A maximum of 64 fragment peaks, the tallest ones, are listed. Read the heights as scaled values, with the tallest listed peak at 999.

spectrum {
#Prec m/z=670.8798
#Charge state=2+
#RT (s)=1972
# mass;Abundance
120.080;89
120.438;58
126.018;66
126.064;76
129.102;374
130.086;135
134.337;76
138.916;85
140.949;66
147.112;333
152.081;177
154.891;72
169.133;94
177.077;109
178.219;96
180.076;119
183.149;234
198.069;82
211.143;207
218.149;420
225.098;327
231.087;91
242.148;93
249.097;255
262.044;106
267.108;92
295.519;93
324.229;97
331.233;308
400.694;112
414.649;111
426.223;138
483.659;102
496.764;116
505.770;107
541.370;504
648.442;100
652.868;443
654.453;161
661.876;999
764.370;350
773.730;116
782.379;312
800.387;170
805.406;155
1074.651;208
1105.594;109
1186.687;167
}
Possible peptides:
- [Acetyl]-HSEYKIPIIAK, 80%
- something else, 20%
Precursor neutral mass: 1339.745 Da
Fragment assignments:
y1-H2O	129.102
y1-NH3	130.086
y1	147.112
a1	152.081
b1	180.076
internal IP-CO	183.149
internal IP	211.143
y2	218.149
b2-H2O	249.097
b2	267.108
internal IPI	324.229
y3	331.233
b8-H2O^2	496.764
b8^2	505.770
y5	541.370
y6	654.453
parent-H2O^2	661.876
b6-H2O	782.379
b6	800.387
y9	1074.651
b9-H2O	1105.594

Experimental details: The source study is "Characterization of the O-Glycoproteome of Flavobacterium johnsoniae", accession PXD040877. The sample was obtained from Flavobacterium johnsoniae UW101. The sample: strain: UW101; extract: SDS-PAGE gel bands, trypsin digest. Proteolysis was carried out with trypsin. Spectrometer: Orbitrap Fusion Lumos.